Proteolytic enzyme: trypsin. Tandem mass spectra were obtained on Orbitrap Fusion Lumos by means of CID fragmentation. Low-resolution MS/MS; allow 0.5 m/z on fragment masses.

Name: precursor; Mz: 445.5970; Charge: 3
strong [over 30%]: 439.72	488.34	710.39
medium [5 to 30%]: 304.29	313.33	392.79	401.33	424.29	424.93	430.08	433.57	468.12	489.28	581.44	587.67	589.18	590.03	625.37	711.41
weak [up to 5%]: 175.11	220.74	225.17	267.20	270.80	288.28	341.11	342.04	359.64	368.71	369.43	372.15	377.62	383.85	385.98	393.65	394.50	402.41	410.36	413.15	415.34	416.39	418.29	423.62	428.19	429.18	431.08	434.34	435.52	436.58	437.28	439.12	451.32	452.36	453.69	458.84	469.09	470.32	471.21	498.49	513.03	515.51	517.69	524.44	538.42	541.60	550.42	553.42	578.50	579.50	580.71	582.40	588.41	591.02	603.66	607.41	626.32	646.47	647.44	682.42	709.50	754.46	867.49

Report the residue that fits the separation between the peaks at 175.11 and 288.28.
The residue mass of leucine or isoleucine (L/I) is 113.08, which matches the gap of 113.17.

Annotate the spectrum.
175.11 [y1]; 288.28 [y2]; 401.33 [y3]; 488.34 [y4]; 625.37 [y5]; 313.33 [y5²⁺]; 754.46 [y6]; 581.44 [b2]; 710.39 [b3]; 424.29 [b4²⁺]; 468.12 [b5²⁺]; 524.44 [b6²⁺]; 607.41 [y5-H2O]; 304.29 [y5-H2O²⁺]; 439.72 [precursor-H2O³⁺]; 402.41 [y3 isotope]; 489.28 [y4 isotope]; 582.40 [b2 isotope]; 626.32 [y5 isotope]; 711.41 [b3 isotope]

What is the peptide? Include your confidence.
(tmtpro)-YIEHSILR [firm, 99%]

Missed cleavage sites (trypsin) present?
It has none.

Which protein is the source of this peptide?
Sterile alpha motif domain containing 9 like (Samd9l, A0A8I6AKY8), residues 172 to 179.

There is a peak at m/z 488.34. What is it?
For m/z 488.34, the assignment is y4: the last 4 residues (SILR), charge 1+.